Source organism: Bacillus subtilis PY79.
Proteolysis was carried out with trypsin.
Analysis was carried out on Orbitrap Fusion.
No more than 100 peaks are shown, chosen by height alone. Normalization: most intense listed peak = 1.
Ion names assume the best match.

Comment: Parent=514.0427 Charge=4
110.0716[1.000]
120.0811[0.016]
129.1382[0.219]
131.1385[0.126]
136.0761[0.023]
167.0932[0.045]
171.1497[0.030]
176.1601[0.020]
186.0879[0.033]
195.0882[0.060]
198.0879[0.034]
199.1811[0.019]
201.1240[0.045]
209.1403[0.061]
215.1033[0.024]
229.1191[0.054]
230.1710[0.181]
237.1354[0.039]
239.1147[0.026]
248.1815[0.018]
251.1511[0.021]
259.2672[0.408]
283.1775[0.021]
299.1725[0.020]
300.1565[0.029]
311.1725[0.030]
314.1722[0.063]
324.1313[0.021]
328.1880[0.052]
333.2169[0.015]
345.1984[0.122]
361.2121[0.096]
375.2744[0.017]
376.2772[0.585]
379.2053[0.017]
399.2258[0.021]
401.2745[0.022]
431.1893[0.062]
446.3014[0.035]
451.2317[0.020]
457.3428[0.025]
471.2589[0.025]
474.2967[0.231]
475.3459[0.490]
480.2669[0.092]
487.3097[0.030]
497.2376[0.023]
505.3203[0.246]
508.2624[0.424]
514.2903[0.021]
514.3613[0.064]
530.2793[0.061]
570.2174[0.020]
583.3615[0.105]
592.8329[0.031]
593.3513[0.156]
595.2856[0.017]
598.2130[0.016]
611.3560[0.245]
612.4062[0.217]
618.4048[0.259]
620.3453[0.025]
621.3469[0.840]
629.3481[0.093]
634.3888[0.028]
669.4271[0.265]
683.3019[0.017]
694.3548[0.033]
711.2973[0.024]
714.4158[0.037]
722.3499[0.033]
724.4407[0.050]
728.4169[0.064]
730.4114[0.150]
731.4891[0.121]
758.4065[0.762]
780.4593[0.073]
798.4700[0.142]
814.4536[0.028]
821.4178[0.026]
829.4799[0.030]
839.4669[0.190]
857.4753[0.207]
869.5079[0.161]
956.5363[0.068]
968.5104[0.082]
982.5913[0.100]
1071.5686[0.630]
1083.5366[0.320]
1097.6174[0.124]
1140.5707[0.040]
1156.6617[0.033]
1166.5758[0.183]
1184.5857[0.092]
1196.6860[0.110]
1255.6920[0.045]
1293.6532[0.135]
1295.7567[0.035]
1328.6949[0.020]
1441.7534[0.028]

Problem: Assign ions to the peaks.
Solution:
376.28: y1
475.35: y2
612.41: y3
669.43: y4
798.47: y5
869.51: y6
982.59: y7
1097.62: y8
1196.69: y9
1295.76: y10
345.20: b1
508.26: b2
621.35: b3
758.41: b4
857.48: b5
956.54: b6
1071.57: b7
592.83: b8++
1255.69: b9
1441.75: b11
780.46: y5-H2O
839.47: b5-H2O
480.27: a2
593.35: a3
730.41: a4
829.48: a5
167.09: internal GH-CO
195.09: internal GH
201.12: internal DL-CO
209.14: internal HV-CO
215.10: internal VD
229.12: internal DL
237.14: internal HV
251.15: internal IH
300.16: internal DLA
314.17: internal VVD
324.13: internal EGH
328.19: internal VDL
399.23: internal VDLA
451.23: internal HVVD
110.07: imm. H
136.08: imm. Y
230.17: whole tag
129.14: reporter
131.14: reporter

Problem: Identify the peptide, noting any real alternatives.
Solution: [TMT6plex]-DYIHVVDLAEGHVK[TMT6plex], very high

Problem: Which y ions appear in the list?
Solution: y1, y2, y3, y4, y5, y6, y7, y8, y9 and y10.

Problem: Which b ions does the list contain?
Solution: b1, b2, b3, b4, b5, b6, b7, b8, b9 and b11.

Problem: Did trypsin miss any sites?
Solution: None present.

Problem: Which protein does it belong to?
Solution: UDP-glucose 4-epimerase (galE, P55180), residues 231 to 244.